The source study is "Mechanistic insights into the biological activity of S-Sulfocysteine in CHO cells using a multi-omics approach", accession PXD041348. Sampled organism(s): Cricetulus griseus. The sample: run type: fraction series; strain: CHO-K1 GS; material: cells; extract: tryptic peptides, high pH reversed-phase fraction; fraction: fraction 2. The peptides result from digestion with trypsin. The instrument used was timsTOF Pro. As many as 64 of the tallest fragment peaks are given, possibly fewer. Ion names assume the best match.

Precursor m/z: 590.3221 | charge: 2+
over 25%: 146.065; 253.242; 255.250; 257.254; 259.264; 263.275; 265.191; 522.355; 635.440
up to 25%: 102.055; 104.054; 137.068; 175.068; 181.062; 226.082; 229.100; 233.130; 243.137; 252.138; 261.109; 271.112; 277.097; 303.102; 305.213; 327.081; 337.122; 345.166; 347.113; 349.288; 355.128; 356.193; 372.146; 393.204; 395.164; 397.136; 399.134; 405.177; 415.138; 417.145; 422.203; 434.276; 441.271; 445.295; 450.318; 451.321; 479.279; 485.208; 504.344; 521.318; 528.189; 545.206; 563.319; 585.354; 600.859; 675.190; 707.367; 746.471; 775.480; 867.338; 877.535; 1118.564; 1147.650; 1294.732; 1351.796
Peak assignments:
y1 451.321
y2 522.355
y3 635.440
y5 877.535
b2 303.102
b3 417.145
b4 545.206
y2-H2O 504.344
y4-NH3 746.471
b3-H2O 399.134
a1 146.065
int NQL 356.193
Imm-E 102.055
Imm-M 104.054
intact tag 305.213
ID: (+42.01)-MENQLAK(+304.21), probability 99%
PTMs: acetylation on the N-terminus and a TMTpro tag on K7
Molecular formula: C44[13C]7H87N11[15N]2O16S
Error: +0.5 ppm
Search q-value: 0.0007
Measured neutral mass: 1178.630 Da
Order not shown by the fragments: M1-E2